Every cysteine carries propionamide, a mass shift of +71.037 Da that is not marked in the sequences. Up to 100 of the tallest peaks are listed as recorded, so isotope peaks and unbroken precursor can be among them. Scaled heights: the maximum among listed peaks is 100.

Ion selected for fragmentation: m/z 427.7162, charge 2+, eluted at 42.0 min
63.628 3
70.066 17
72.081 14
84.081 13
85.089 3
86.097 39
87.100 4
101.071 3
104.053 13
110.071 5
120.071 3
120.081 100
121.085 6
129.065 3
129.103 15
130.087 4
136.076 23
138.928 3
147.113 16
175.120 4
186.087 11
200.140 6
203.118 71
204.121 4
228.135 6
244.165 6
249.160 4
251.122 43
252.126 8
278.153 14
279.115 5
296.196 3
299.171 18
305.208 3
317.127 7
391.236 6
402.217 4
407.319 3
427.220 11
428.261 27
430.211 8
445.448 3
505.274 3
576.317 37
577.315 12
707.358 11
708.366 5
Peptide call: FMANLMK
Estimated probability: 99%
Competing matches: none close
Mods: none | Precursor mass error: -1.4 ppm | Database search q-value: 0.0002 | Measured neutral mass: 853.418 Da
Fragment ions: 120.081 is imm(F), 251.122 is a2, 86.097 is imm(L/I), 576.317 is y5, 299.171 is int(ANL), 147.113 is y1, 129.103 is y1-H2O, 278.153 is y2, 84.081 is imm(K-NH3), 104.053 is imm(M), 577.315 is y5 iso1, 186.087 is int(AN), 707.358 is y6, 252.126 is a2 iso1, 430.211 is int(MANL), 317.127 is int(MAN), 121.085 is imm(F) iso1, 391.236 is y3, 228.135 is int(NL), 200.140 is int(NL-CO), 279.115 is b2, 708.366 is y6 iso1, 130.087 is y1-NH3, 87.100 is imm(L/I) iso1, 505.274 is y4

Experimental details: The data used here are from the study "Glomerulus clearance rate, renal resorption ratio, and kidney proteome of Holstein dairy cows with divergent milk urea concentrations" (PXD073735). Organism of origin: Bos taurus. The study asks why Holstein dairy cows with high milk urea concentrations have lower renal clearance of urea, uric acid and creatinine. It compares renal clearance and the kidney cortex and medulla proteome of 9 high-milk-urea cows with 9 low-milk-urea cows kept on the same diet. Peptides were generated by digestion with trypsin. MS/MS acquired on Q Exactive HF.